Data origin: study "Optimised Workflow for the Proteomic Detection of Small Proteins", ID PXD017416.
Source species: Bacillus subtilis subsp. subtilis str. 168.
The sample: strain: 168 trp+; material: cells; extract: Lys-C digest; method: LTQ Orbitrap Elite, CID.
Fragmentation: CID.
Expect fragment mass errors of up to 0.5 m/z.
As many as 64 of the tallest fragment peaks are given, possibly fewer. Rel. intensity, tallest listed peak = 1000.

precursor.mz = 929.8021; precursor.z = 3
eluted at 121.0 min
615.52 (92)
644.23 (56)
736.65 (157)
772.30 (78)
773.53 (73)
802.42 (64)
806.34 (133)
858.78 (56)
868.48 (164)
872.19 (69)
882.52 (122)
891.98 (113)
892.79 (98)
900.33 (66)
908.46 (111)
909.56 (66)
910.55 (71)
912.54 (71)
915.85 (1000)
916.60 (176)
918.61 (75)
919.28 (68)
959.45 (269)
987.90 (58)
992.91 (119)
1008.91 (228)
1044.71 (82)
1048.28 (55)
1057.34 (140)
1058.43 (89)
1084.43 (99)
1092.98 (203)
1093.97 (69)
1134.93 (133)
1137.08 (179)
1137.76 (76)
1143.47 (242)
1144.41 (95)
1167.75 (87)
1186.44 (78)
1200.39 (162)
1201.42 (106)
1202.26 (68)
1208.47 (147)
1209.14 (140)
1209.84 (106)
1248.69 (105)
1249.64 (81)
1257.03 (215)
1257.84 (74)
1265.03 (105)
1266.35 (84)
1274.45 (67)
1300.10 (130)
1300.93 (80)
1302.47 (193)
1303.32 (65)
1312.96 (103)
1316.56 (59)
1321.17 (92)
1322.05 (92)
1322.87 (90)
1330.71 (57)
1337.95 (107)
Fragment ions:
- 644.23: y5+
- 615.52: y10++
- 736.65: y12++
- 872.19: y14++
- 992.91: y16++
- 1057.34: y17++
- 1092.98: y18++
- 1143.47: y19++
- 806.34: y20+++
- 1316.56: b12+
- 1257.03: b22++
- 1321.17: b23++
- 891.98: y23+++ or b16-H2O++
Candidate sequences:
1. (+43.01)-AAGEMTAEQLRDIENQEITRIVEK (55%)